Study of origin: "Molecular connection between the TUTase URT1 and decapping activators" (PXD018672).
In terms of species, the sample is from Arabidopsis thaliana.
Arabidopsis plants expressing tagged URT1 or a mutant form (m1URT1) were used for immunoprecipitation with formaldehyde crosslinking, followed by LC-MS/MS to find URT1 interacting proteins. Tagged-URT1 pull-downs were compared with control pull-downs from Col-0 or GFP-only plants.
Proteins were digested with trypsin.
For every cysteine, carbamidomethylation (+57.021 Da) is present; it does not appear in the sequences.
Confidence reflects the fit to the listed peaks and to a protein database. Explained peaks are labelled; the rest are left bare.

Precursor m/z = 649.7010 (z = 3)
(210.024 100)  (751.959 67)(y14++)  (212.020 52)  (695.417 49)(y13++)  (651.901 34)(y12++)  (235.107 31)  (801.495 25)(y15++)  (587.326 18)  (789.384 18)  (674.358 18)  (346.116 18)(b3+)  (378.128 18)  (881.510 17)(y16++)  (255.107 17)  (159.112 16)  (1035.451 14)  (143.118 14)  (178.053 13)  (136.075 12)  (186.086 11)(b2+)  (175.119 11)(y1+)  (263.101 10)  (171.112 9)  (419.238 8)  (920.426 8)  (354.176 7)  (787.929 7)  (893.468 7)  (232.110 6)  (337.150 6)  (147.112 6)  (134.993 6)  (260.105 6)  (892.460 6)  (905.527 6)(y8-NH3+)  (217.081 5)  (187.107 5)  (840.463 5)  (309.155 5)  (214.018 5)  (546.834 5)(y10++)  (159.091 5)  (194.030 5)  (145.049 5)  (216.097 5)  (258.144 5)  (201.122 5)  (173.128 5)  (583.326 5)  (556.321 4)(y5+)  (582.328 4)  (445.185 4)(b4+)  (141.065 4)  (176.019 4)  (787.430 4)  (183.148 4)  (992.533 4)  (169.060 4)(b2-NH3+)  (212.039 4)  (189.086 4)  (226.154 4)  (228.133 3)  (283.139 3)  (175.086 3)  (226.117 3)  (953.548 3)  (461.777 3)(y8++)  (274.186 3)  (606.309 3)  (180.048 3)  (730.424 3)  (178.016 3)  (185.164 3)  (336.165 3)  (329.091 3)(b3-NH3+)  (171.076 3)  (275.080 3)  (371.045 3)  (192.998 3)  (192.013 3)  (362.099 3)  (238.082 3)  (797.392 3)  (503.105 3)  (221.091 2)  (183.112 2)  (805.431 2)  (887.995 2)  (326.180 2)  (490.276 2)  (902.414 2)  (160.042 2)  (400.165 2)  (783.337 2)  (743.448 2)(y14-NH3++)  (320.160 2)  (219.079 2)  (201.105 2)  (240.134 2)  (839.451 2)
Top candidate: ANCVLSPIGLPLRPGVQR [99%]
Modifications: only the fixed ones
Monoisotopic mass: 1946.0884 Da
Mass error: -3.7 ppm
Intensity explained: 30%
Backbone bonds with an ion: 9 of 17
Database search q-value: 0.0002
Order not shown by the fragments: A1-N2, P7-I8, G9-L10, P11-R13, P14-Q17